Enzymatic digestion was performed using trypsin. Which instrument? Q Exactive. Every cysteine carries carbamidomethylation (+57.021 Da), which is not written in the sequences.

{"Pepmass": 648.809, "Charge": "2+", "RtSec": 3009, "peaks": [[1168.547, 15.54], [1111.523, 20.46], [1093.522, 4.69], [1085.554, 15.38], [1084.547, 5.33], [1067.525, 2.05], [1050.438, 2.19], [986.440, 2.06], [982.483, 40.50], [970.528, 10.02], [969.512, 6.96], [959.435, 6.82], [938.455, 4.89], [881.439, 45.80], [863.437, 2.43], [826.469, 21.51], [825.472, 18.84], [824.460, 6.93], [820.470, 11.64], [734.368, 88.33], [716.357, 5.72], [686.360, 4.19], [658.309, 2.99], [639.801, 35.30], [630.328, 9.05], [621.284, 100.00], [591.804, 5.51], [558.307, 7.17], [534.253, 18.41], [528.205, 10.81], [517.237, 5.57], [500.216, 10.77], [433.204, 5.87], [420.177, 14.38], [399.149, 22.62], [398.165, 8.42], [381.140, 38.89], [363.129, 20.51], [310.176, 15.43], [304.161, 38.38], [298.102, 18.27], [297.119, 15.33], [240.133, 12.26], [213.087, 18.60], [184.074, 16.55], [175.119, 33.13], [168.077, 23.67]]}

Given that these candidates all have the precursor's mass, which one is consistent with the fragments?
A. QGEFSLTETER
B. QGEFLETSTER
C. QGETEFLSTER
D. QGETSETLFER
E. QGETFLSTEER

QGETFLSTEER (E).

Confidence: 99%
Fragment assignments: 621.284: y5; 734.368: y6; 881.439: y7; 982.483: y8; 304.161: y2; 639.801: prec-H2O++; 175.119: y1; 168.077: b2-H2O; 399.149: b4-NH3; 1111.523: y9; 534.253: y4; 298.102: b3-NH3; 1168.547: y10; 297.119: b3-H2O; 398.165: b4-H2O; 433.204: y3; 716.357: y6-H2O; 1093.522: y9-H2O